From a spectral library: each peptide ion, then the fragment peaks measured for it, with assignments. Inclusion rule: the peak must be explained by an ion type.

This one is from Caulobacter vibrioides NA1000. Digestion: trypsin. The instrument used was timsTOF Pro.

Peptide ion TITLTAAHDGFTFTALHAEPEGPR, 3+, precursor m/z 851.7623
(298.176, 2) (b3-18)
(316.186, 3) (b3)
(329.192, 2) (y3)
(411.260, 2) (b4-18)
(429.269, 1) (b4)
(512.305, 1) (b5-18)
(530.320, 2) (b5)
(555.287, 6) (y5)
(583.347, 1) (b6-18)
(654.384, 2) (b7-18)
(684.328, 4) (y6)
(755.368, 7) (y7)
(845.757, 1) (prec-18^3)
(892.426, 11) (y8)
(1005.509, 4) (y9)
(1076.545, 2) (y10)
(1425.721, 1) (y13)
(1459.728, 2) (b14-18)
(1629.804, 2) (y15)
(1744.829, 3) (y16)
(1798.914, 3) (b17)
(1869.951, 1) (b18)
(1881.884, 8) (y17)
(1952.928, 6) (y18)
(1998.990, 2) (b19)
(2023.963, 7) (y19)
(2125.010, 10) (y20)
(2225.086, 2) (b21)
(2238.093, 6) (y21)
(2321.131, 2) (y22-18)
(2339.140, 15) (y22)
(2553.274, 100) (prec)
Reliability: 99%

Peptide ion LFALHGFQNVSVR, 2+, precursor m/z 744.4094
(233.162, 3) (a2)
(257.157, 1) (y2-17)
(261.157, 8) (b2)
(332.199, 16) (b3)
(344.190, 2) (y3-17)
(361.216, 2) (y3)
(379.211, 2) (int(ALHG))
(445.283, 5) (b4)
(460.291, 2) (y4)
(469.253, 2) (int(FALH))
(513.262, 1) (y9-18^2)
(554.345, 11) (a5)
(557.304, 2) (y5-17)
(574.334, 3) (y5)
(578.813, 6) (y10^2)
(582.340, 16) (b5)
(687.868, 8) (y12^2)
(702.385, 5) (y6)
(786.418, 1) (b7)
(849.452, 8) (y7)
(906.478, 26) (y8)
(1028.533, 3) (b9)
(1043.537, 33) (y9)
(1227.656, 15) (y11)
(1356.715, 5) (y12-18)
(1487.811, 100) (prec)
Reliability: 99%

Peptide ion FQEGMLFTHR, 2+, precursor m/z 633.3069
(239.117, 7) (int(TH))
(259.110, 12) (b2-17)
(276.132, 39) (b2)
(312.178, 3) (y2)
(377.183, 5) (a3)
(388.149, 16) (b3-17)
(395.210, 2) (y3-18)
(396.196, 3) (y3-17)
(405.175, 22) (b3)
(413.230, 7) (y3)
(445.165, 4) (b4-17)
(462.201, 3) (b4)
(486.731, 5) (y8-18^2)
(550.767, 39) (y9-18^2)
(559.777, 4) (y9^2)
(560.292, 40) (y4)
(624.301, 4) (prec-18^2)
(673.382, 64) (y5)
(688.304, 3) (b6-18)
(787.395, 2) (y6-17)
(804.424, 12) (y6)
(861.430, 51) (y7)
(954.444, 4) (b8)
(972.469, 5) (y8-18)
(990.483, 100) (y8)
(1073.484, 4) (b9-18)
(1265.615, 61) (prec)
Reliability: 99%

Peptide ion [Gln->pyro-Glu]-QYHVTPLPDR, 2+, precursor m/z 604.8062
(369.186, 1) (y3-18)
(370.174, 5) (y3-17)
(384.166, 24) (a3)
(387.199, 13) (y3)
(394.156, 1) (b3-18)
(412.163, 60) (b3)
(467.759, 8) (y8^2)
(483.236, 19) (a4)
(500.279, 2) (y4)
(511.230, 37) (b4)
(580.304, 2) (y5-17)
(584.282, 6) (a5)
(594.263, 8) (b5-18)
(595.248, 1) (b5-17)
(595.796, 6) (prec-18^2)
(597.336, 66) (y5)
(612.276, 32) (b5)
(680.371, 6) (y6-18)
(698.381, 73) (y6)
(709.331, 2) (b6)
(797.454, 32) (y7)
(822.416, 6) (b7)
(916.506, 3) (y8-18)
(934.519, 3) (y8)
(1208.608, 100) (prec)
Reliability: 99%